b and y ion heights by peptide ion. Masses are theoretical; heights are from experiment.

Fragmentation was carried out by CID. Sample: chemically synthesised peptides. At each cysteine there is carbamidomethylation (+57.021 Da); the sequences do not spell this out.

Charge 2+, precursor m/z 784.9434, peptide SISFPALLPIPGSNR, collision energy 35
pk 288.16 0.80 = b3+ | pk 289.16 0.21 = y2+ | pk 376.19 0.20 = y3+ | pk 427.25 0.18 = y8++
pk 433.22 0.51 = y4+ | pk 435.22 1.02 = b4+ | pk 483.79 0.06 = y9++ | pk 519.31 0.08 = y10++
pk 530.27 55.32 = y5+ | pk 532.28 0.45 = b5+ | pk 567.84 21.14 = y11++ | pk 603.31 1.19 = b6+
pk 641.37 8.91 = y12++ | pk 643.35 1.52 = y6+ | pk 684.89 5.50 = y13++ | pk 716.40 7.49 = b7+
pk 740.40 100.00 = y7+ | pk 741.43 10.00 = y14++ | pk 829.48 9.92 = b8+ | pk 853.49 34.77 = y8+
pk 926.53 1.41 = b9+ | pk 966.57 7.12 = y9+ | pk 1037.61 3.07 = y10+ | pk 1039.62 26.83 = b10+
pk 1134.66 43.97 = y11+ | pk 1136.67 0.98 = b11+ | pk 1193.69 0.41 = b12+ | pk 1280.72 0.47 = b13+
pk 1281.73 0.84 = y12+ | pk 1368.76 1.83 = y13+ | pk 1394.77 0.73 = b14+

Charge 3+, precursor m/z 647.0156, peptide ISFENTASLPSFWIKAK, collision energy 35
pk 201.12 17.10 = b2+ | pk 218.15 1.50 = y2+ | pk 230.17 0.07 = y4++ | pk 323.21 1.13 = y5++
pk 346.24 3.18 = y3+ | pk 348.19 1.81 = b3+ | pk 396.74 0.64 = y6++ | pk 440.26 0.20 = y7++
pk 459.33 4.29 = y4+ | pk 477.23 8.00 = b4+ | pk 488.78 40.70 = y8++ | pk 545.33 6.13 = y9++
pk 588.84 15.76 = y10++ | pk 591.28 4.04 = b5+ | pk 624.36 33.50 = y11++ | pk 674.88 27.95 = y12++
pk 692.33 1.86 = b6+ | pk 731.91 100.00 = y13++ | pk 763.36 2.90 = b7+ | pk 792.48 4.15 = y6+
pk 850.39 2.84 = b8+ | pk 861.45 24.05 = b15++ | pk 879.51 3.51 = y7+ | pk 896.97 3.09 = b16++
pk 963.48 3.04 = b9+ | pk 976.56 27.81 = y8+ | pk 1089.65 1.49 = y9+ | pk 1147.56 0.44 = b11+
pk 1176.68 3.75 = y10+ | pk 1247.71 0.89 = y11+ | pk 1294.63 0.29 = b12+ | pk 1348.76 0.17 = y12+
pk 1462.81 0.16 = y13+ | pk 1591.85 0.13 = y14+

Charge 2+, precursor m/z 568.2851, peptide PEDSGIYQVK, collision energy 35
pk 227.10 21.17 = b2+ | pk 246.18 5.54 = y2+ | pk 325.70 0.57 = y5++ | pk 342.13 23.62 = b3+
pk 354.21 1.14 = y6++ | pk 374.24 4.99 = y3+ | pk 397.72 0.81 = y7++ | pk 429.16 10.84 = b4+
pk 455.24 9.72 = y8++ | pk 486.18 9.59 = b5+ | pk 519.76 3.92 = y9++ | pk 537.30 35.30 = y4+
pk 599.27 9.51 = b6+ | pk 650.39 10.07 = y5+ | pk 707.41 24.84 = y6+ | pk 762.33 4.67 = b7+
pk 794.44 27.10 = y7+ | pk 890.39 7.79 = b8+ | pk 909.47 100.00 = y8+ | pk 989.46 11.19 = b9+
pk 1038.51 22.06 = y9+

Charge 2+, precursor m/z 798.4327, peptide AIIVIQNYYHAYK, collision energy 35
pk 298.21 32.59 = b3+ | pk 310.18 10.22 = y2+ | pk 381.21 15.66 = y3+ | pk 397.28 40.58 = b4+
pk 422.70 0.35 = y6++ | pk 479.72 0.42 = y7++ | pk 510.36 12.17 = b5+ | pk 518.27 24.77 = y4+
pk 543.75 4.23 = y8++ | pk 600.30 22.49 = y9++ | pk 608.33 1.47 = b10++ | pk 638.42 4.67 = b6+
pk 643.85 1.85 = b11++ | pk 649.83 31.76 = y10++ | pk 681.34 28.49 = y5+ | pk 706.37 80.22 = y11++
pk 725.38 1.00 = b12++ | pk 752.47 4.49 = b7+ | pk 762.91 3.32 = y12++ | pk 844.40 25.93 = y6+
pk 915.53 8.81 = b8+ | pk 958.44 71.44 = y7+ | pk 1078.59 7.68 = b9+ | pk 1086.50 100.00 = y8+
pk 1199.58 92.97 = y9+ | pk 1215.65 20.35 = b10+ | pk 1286.69 19.70 = b11+ | pk 1298.65 34.84 = y10+
pk 1411.74 7.12 = y11+ | pk 1449.75 18.44 = b12+